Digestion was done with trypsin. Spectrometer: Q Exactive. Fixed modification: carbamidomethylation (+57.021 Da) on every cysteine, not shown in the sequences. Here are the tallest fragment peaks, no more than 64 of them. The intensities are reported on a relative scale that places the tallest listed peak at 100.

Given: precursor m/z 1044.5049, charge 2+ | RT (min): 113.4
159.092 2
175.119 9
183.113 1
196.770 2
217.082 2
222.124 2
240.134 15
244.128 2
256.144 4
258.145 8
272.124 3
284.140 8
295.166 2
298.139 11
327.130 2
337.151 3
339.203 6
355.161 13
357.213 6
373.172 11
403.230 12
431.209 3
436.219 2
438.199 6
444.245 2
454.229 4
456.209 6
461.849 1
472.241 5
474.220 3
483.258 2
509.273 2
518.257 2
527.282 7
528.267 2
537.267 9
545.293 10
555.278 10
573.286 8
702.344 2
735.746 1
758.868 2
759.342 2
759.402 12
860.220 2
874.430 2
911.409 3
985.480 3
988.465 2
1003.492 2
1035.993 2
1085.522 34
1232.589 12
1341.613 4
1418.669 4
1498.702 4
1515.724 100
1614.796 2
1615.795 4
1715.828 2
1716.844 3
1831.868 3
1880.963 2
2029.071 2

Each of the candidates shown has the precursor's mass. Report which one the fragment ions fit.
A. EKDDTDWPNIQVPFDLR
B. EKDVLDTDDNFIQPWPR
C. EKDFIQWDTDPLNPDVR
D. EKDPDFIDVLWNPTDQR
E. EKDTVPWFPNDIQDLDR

Answer E: EKDTVPWFPNDIQDLDR.

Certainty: confident, 99%
Labelled peaks:
175.119: y1
403.230: y3
518.257: y4
759.402: y6
874.430: y7
988.465: y8
1085.522: y9
1232.589: y10
1418.669: y11
1515.724: y12
1614.796: y13
1715.828: y14
258.145: b2
373.172: b3
474.220: b4
573.286: b5
1003.492: b8
1498.702: y12-NH3
240.134: b2-H2O
355.161: b3-H2O
456.209: b4-H2O
555.278: b5-H2O
985.480: b8-H2O
545.293: a5
1035.993: precursor-NH3^2
217.082: int. DT
244.128: int. KD
256.144: int. PW-CO
284.140: int. PW
327.130: int. PND
431.209: int. PWF
444.245: int. KDTV
159.092: immonium W
1716.844: y14 M+1